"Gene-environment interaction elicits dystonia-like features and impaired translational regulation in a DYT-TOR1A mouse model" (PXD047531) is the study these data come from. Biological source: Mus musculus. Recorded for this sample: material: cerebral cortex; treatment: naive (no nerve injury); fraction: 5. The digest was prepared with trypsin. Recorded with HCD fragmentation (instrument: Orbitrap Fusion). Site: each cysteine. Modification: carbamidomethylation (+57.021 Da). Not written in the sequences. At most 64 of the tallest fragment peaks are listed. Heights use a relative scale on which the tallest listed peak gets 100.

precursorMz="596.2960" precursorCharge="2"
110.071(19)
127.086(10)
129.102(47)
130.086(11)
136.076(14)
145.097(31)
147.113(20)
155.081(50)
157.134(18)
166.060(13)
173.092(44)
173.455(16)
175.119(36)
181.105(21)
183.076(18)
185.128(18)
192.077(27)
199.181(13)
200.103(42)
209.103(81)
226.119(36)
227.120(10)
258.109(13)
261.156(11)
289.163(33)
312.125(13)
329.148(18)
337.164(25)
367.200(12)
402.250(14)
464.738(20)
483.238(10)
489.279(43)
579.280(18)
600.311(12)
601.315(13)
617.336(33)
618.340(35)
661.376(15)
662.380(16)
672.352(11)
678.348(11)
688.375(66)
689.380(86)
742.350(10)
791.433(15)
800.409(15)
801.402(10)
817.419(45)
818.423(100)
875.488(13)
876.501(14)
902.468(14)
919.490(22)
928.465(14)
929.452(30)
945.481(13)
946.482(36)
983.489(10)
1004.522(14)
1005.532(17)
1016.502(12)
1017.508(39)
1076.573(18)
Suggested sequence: AHQLVM(ox)EGYK [almost certain, 99%]
Molecular formula: C52H82N14O16S
Theoretical neutral mass: 1190.5754 Da
Error: +1.7 ppm
Backbone bonds with an ion: 5 of 9
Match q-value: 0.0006
From protein: Serine/threonine-protein phosphatase 4 catalytic subunit (Ppp4c, P97470)
Measured neutral mass: 1190.577 Da
Ions assigned:
110.071(19) Imm-H
127.086(10) ?
129.102(47) y1-H2O
130.086(11) y1-NH3
136.076(14) Imm-Y
145.097(31) ?
147.113(20) y1
155.081(50) ?
157.134(18) ?
166.060(13) ?
173.092(44) ?
173.455(16) ?
175.119(36) ?
181.105(21) a2
183.076(18) ?
185.128(18) ?
192.077(27) ?
199.181(13) ?
200.103(42) ?
209.103(81) b2
226.119(36) ?
227.120(10) ?
258.109(13) ?
261.156(11) ?
289.163(33) ?
312.125(13) ?
329.148(18) ?
337.164(25) b3
367.200(12) y3
402.250(14) ?
464.738(20) ?
483.238(10) y8-H2O^2
489.279(43) ?
579.280(18) y5-CH4SO
600.311(12) ?
601.315(13) ?
617.336(33) ?
618.340(35) ?
661.376(15) ?
662.380(16) ?
672.352(11) ?
678.348(11) b6-H2O
688.375(66) ?
689.380(86) ?
742.350(10) y6
791.433(15) y7-CH4SO
800.409(15) ?
801.402(10) ?
817.419(45) ?
818.423(100) b8-CH4SO
875.488(13) ?
876.501(14) ?
902.468(14) ?
919.490(22) y8-CH4SO
928.465(14) ?
929.452(30) ?
945.481(13) ?
946.482(36) ?
983.489(10) y8
1004.522(14) ?
1005.532(17) ?
1016.502(12) ?
1017.508(39) ?
1076.573(18) ?
Likely co-fragmented peptide: ATAQEAQSLGGR (2+), giving b2 173.092, y1 175.119, y3 289.163, y4 402.250, y5 489.279, y6 617.336, y7 688.375, y8 817.419, y9 945.481